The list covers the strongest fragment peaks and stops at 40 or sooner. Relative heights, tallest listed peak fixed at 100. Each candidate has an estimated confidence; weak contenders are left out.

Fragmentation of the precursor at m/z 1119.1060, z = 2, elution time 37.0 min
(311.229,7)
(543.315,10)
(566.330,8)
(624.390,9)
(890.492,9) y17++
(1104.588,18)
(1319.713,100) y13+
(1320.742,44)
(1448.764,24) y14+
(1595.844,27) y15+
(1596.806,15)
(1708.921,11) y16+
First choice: VGVTTALFEPPPVTLVADGPEK
Probability correct: 0.60
Could also be: n/a
Observed mass: 2236.197 Da

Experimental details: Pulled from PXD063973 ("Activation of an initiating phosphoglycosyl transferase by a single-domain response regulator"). The sample was obtained from Myxococcus xanthus DK 1622. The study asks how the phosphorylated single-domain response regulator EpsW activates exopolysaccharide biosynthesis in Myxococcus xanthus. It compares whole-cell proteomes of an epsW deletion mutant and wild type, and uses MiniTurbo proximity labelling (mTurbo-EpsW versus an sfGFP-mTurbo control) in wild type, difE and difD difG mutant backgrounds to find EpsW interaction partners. Recorded for this sample: strain: DK1622 background; material: cells. Digest: trypsin. The fragmentation method was HCD, and the measurements were made on Orbitrap Exploris 480.